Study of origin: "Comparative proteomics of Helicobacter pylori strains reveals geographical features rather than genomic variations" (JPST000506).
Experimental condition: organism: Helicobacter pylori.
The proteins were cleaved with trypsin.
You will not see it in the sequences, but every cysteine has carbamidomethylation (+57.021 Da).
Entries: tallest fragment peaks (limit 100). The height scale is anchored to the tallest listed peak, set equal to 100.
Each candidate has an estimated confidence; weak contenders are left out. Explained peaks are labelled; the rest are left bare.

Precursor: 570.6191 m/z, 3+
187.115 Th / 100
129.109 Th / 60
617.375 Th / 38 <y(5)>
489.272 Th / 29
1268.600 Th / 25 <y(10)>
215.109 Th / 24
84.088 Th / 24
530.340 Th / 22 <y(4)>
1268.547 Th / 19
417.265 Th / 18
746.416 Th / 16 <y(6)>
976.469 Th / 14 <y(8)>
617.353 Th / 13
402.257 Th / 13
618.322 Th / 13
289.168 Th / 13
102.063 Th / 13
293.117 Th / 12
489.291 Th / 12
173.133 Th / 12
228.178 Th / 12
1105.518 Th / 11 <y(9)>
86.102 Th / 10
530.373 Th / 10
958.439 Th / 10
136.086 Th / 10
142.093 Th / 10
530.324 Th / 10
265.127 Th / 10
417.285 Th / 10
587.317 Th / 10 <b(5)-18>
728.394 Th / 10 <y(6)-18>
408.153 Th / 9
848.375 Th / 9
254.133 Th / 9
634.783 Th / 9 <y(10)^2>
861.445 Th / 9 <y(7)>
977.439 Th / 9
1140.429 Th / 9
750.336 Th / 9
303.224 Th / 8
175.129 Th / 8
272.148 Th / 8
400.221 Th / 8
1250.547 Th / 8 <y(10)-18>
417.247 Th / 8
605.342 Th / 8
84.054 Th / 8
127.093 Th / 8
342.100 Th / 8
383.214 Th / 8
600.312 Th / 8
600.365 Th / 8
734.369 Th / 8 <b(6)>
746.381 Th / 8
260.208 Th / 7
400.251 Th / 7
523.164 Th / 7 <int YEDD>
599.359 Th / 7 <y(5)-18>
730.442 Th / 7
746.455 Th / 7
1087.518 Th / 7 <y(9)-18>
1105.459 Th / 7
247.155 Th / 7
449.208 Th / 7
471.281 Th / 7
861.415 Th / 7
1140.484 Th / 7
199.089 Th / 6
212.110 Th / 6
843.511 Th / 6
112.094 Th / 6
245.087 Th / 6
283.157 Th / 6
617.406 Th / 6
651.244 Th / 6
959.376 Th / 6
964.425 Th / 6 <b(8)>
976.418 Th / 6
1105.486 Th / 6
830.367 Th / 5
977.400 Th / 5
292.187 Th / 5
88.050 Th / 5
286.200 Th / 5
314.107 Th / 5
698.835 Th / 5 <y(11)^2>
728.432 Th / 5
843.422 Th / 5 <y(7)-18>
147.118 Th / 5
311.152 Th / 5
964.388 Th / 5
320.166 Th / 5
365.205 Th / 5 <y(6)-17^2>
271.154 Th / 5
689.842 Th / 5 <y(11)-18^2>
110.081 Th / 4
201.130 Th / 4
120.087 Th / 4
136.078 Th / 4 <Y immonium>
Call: DVVKYEDDESLNRK
How sure: 99%
Molecular formula: C72H116N20O28
Theoretical neutral mass: 1708.8268 Da
Share of listed intensity explained: 22%
Bond coverage: 8 of 13
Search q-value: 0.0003
From protein: Peptide methionine sulfoxide reductase MsrA/MsrB (msrAB, O25011)
Location: 275-288
Species: Helicobacter pylori
Residues the ladder does not order: D1-V3, L11-K14